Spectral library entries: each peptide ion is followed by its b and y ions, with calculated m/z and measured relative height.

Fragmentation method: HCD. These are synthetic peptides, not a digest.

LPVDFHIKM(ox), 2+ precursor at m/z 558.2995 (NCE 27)
166.053 [12] <y1+>
211.144 [9] <b2+>
294.148 [10] <y2+>
310.213 [2] <b3+>
346.183 [1] <y5++>
355.187 [1] <b6++>
403.697 [1] <y6++>
407.232 [4] <y3+>
425.239 [3] <b4+>
453.231 [5] <y7++>
475.777 [4] <b8++>
501.758 [100] <y8++>
544.291 [4] <y4+>
572.308 [1] <b5+>
691.360 [7] <y5+>
709.367 [10] <b6+>
806.387 [16] <y6+>
822.451 [7] <b7+>
905.455 [17] <y7+>
950.546 [4] <b8+>
1002.508 [10] <y8+>

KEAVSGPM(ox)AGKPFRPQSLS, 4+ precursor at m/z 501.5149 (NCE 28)
106.050 [41] <y1+>
219.134 [4] <y2+>
258.145 [5] <b2+>
329.182 [4] <b3+>
335.182 [4] <b7++>
408.700 [3] <b8++>
428.250 [9] <b4+>
444.218 [2] <b9++>
466.253 [3] <y8++>
477.919 [36] <y13+++>
491.594 [3] <b14+++>
496.926 [4] <y14+++>
515.282 [5] <b5+>
525.936 [4] <y15+++>
531.277 [3] <y5+>
536.776 [3] <b11++>
566.631 [11] <b16+++>
572.304 [29] <b6+>
594.330 [17] <y11++>
595.642 [100] <b17+++>
633.337 [84] <b18+++>
667.848 [16] <y12++>
669.357 [3] <b7+>
687.378 [4] <y6+>
716.374 [9] <y13++>
744.885 [3] <y14++>
788.401 [4] <y15++>
892.959 [3] <b17++>
931.500 [4] <y8+>
944.451 [2] <b10+>

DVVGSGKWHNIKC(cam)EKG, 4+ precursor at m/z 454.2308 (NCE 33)
204.134 [29] <y2+>
215.103 [63] <b2+>
314.171 [2] <b3+>
333.177 [8] <y3+>
367.697 [3] <y6++>
391.194 [2] <y9+++>
398.540 [2] <b11+++>
424.718 [12] <y7++>
433.892 [4] <y10+++>
452.900 [11] <y11+++>
481.910 [30] <y12+++>
493.208 [17] <y4+>
500.917 [100] <y13+++>
533.940 [68] <y14+++>
537.596 [2] <b14+++>
586.287 [23] <y9++>
597.307 [2] <b11++>
621.302 [25] <y5+>
650.335 [7] <y10++>
678.846 [20] <y11++>
722.362 [27] <y12++>
734.387 [9] <y6+>
750.872 [87] <y13++>
848.429 [12] <y7+>
985.488 [6] <y8+>
1171.568 [3] <y9+>

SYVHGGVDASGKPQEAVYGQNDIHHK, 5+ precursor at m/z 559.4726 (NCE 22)
147.113 [4] <y1+>
251.103 [15] <b2+>
267.661 [3] <y4++>
284.172 [3] <y2+>
301.140 [1] <b6++>
350.674 [6] <b7++>
371.181 [3] <y9+++>
382.196 [1] <y6++>
404.204 [2] <y10+++>
408.188 [32] <b8++>
421.231 [2] <y3+>
443.706 [12] <b9++>
474.736 [8] <y8++>
487.222 [8] <b10++>
487.230 [8] <b4+>
504.907 [4] <b15+++>
528.586 [5] <b16+++>
534.315 [2] <y4+>
544.251 [3] <b5+>
545.934 [4] <y14+++>
556.268 [100] <y9++>
588.632 [2] <y15+++>
601.273 [9] <b6+>
605.802 [11] <y10++>
607.639 [40] <y16+++>
628.307 [4] <b13++>
636.650 [85] <y17+++>
641.320 [9] <y11++>
660.329 [48] <y18+++>
692.336 [3] <b14++>
698.672 [42] <y19+++>
700.341 [19] <b7+>
705.842 [2] <y12++>
756.857 [5] <b15++>
763.385 [2] <y6+>
769.709 [3] <y22+++>
792.376 [6] <b16++>
815.368 [16] <b8+>
818.397 [10] <y14++>
841.910 [3] <b17++>
886.405 [4] <b9+>
948.465 [2] <y8+>

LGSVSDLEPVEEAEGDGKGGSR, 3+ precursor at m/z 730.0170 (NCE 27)
171.113 [16] <b2+>
258.145 [25] <b3+>
367.183 [5] <y8++>
376.194 [7] <y4+>
559.272 [5] <b6+>
561.310 [7] <y6+>
694.326 [100] <y14++>
733.359 [7] <y8+>
758.847 [43] <y15++>
815.389 [29] <y16++>
862.401 [5] <y9+>
872.903 [35] <y17++>
916.419 [91] <y18++>
933.438 [11] <y10+>
935.439 [8] <b19++>
965.953 [21] <y19++>
1009.469 [8] <y20++>
1037.980 [16] <y21++>
1387.645 [12] <y14+>

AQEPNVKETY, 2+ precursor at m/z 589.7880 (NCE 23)
182.081 [16] <y1+>
200.103 [60] <b2+>
283.129 [10] <y2+>
329.146 [52] <b3+>
384.206 [1] <b7++>
412.171 [1] <y3+>
425.719 [5] <y7++>
448.727 [2] <b8++>
490.240 [10] <y8++>
499.251 [14] <b9++>
540.266 [13] <y4+>
554.269 [5] <y9++>
639.310 [12] <b6+>
753.378 [2] <y6+>
767.405 [2] <b7+>
850.430 [100] <y7+>
896.447 [10] <b8+>
979.473 [49] <y8+>
997.495 [15] <b9+>

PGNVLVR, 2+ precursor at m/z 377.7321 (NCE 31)
155.081 [19] <b2+>
175.119 [16] <y1+>
269.124 [16] <b3+>
274.187 [7] <y2+>
368.193 [5] <b4+>
387.271 [22] <y3+>
481.277 [1] <b5+>
486.340 [14] <y4+>
600.383 [32] <y5+>
657.404 [100] <y6+>

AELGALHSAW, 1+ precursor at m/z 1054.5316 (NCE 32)
205.097 [13] <y1+>
314.171 [6] <b3+>
371.193 [16] <b4+>
442.230 [60] <b5+>
500.225 [100] <y4+>
555.314 [28] <b6+>
613.309 [21] <y5+>
684.346 [6] <y6+>
692.373 [79] <b7+>
741.368 [11] <y7+>
779.405 [68] <b8+>
850.442 [39] <b9+>
854.452 [14] <y8+>

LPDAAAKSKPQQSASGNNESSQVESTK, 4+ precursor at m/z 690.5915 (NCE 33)
147.113 [7] <y1+>
211.144 [8] <b2+>
248.160 [8] <y2+>
326.171 [7] <b3+>
335.193 [32] <y3+>
346.185 [1] <y6++>
389.701 [3] <y7++>
397.208 [8] <b4+>
433.217 [2] <y8++>
464.235 [34] <y4+>
468.245 [7] <b5+>
539.282 [8] <b6+>
551.285 [6] <b17+++>
563.304 [37] <y5+>
589.299 [14] <b18+++>
618.341 [2] <b12++>
632.313 [13] <b19+++>
661.857 [3] <b13++>
667.377 [6] <b7+>
669.319 [3] <y19+++>
690.335 [4] <b21+++>
691.362 [22] <y6+>
697.375 [12] <b14++>
740.891 [11] <b15++>
769.402 [18] <b16++>
778.394 [57] <y7+>
826.424 [51] <b17++>
865.426 [100] <y8+>
882.504 [5] <b9+>
883.445 [35] <b18++>
947.966 [6] <b19++>
991.482 [2] <b20++>
994.469 [9] <y9+>
1235.674 [1] <b12+>

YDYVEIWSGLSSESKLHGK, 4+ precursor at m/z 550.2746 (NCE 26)
147.113 [4] <y1+>
204.134 [3] <y2+>
279.098 [8] <b2+>
410.554 [5] <y12+++>
442.161 [7] <b3+>
443.243 [3] <y8++>
454.277 [2] <y4+>
472.581 [16] <y13+++>
486.759 [14] <y9++>
510.275 [4] <y14+++>
541.229 [7] <b4+>
543.301 [7] <y10++>
571.812 [48] <y11++>
615.328 [100] <y12++>
670.272 [25] <b5+>
708.367 [44] <y13++>
764.910 [6] <y14++>
783.356 [19] <b6+>
829.431 [3] <y15++>
885.479 [3] <y8+>
969.435 [2] <b7+>
972.511 [3] <y9+>

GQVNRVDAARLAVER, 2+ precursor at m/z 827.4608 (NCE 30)
175.119 [58] <y1+>
186.087 [5] <b2+>
285.156 [2] <b3+>
304.162 [2] <y2+>
443.267 [4] <y8++>
474.267 [4] <y4+>
534.289 [2] <b10++>
555.300 [6] <b5+>
587.351 [5] <y5+>
590.831 [1] <b11++>
626.349 [2] <b12++>
628.365 [6] <y11++>
654.368 [2] <b6+>
675.884 [4] <b13++>
685.387 [4] <y12++>
740.405 [100] <b14++>
769.395 [53] <b7+>
885.526 [31] <y8+>
911.469 [2] <b9+>
1000.553 [1] <y9+>
1067.570 [2] <b10+>
1099.622 [3] <y10+>
1350.760 [2] <b13+>
1479.803 [22] <b14+>

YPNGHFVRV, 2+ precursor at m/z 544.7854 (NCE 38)
118.086 [11] <y1+>
274.187 [14] <y2+>
329.195 [23] <y5++>
373.256 [16] <y3+>
414.727 [24] <y7++>
463.254 [35] <y8++>
520.324 [55] <y4+>
657.383 [28] <y5+>
714.405 [67] <y6+>
828.448 [100] <y7+>
925.500 [38] <y8+>